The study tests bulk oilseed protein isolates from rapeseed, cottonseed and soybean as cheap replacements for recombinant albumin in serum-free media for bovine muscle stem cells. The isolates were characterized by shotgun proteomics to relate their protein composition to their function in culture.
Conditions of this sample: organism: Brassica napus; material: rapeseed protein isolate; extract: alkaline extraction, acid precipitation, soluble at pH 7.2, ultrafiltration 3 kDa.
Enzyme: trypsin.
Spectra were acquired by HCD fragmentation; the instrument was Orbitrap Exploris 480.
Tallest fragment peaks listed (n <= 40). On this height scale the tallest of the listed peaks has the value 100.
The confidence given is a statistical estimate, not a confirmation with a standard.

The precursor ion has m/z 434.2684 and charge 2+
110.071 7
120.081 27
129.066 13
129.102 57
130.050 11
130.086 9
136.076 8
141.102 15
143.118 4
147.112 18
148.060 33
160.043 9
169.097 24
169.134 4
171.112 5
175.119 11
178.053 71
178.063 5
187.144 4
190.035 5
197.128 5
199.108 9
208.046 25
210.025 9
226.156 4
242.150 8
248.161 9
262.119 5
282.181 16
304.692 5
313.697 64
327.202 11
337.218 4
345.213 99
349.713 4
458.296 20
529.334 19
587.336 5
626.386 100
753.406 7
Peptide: GAIPALPTK
How sure: 99%
Calculated monoisotopic mass: 866.5226 Da | Error: -0.4 ppm | Share of listed intensity explained: 65% | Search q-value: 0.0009 | Stretches of unproven order: G1-A2
Labelled peaks:
110.071 7 unassigned
120.081 27 unassigned
129.066 13 b2
129.102 57 y1-H2O
130.050 11 unassigned
130.086 9 y1-NH3
136.076 8 unassigned
141.102 15 int PA-CO
143.118 4 unassigned
147.112 18 y1
148.060 33 unassigned
160.043 9 unassigned
169.097 24 int PA
169.134 4 unassigned
171.112 5 int PT-CO
175.119 11 unassigned
178.053 71 unassigned
178.063 5 unassigned
187.144 4 unassigned
190.035 5 unassigned
197.128 5 unassigned
199.108 9 int PT
208.046 25 unassigned
210.025 9 unassigned
226.156 4 unassigned
242.150 8 b3
248.161 9 y2
262.119 5 unassigned
282.181 16 int AIP
304.692 5 y6-H2O++
313.697 64 y6++
327.202 11 y3-H2O
337.218 4 unassigned
345.213 99 y3
349.713 4 unassigned
458.296 20 y4
529.334 19 y5
587.336 5 unassigned
626.386 100 y6
753.406 7 unassigned